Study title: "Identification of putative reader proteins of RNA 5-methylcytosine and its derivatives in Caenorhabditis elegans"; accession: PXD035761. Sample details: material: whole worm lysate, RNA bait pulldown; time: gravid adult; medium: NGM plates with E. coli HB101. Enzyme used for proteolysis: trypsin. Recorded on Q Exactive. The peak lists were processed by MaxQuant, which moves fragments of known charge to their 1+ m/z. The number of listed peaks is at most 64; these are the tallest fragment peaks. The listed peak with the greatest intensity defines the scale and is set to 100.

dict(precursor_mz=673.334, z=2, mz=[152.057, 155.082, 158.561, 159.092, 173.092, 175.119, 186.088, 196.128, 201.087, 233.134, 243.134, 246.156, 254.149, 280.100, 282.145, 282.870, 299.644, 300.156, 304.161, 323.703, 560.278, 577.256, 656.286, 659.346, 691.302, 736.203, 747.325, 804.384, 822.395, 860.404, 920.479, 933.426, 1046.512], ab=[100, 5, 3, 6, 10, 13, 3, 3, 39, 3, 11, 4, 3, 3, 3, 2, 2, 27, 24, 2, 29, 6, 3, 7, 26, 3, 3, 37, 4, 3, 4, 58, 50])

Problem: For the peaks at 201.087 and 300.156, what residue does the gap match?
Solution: Subtraction gives 99.069, which matches the residue mass of valine (V) (99.068).

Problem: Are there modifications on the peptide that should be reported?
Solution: No modifications to list.

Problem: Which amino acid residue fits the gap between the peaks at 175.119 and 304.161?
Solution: Observed 129.042, residue mass 129.043, matched to glutamate (E).

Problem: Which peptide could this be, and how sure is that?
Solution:
- EAVLELNASDER [0.99]

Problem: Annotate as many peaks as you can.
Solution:
933.426 y8
1046.512 y9
201.087 b2
804.384 y7
300.156 b3
691.302 y6
304.161 y2
175.119 y1
243.134 internal LE
173.092 a2
577.256 y5
186.088 internal NA
282.145 b3-H2O

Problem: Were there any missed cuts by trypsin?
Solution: There are none.

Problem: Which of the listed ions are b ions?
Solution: b2 and b3.

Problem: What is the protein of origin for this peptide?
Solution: Replication factor C subunit 2 (rfc-2, O44175), residues 74 to 85.

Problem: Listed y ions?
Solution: y1, y2, y5, y6, y7, y8 and y9.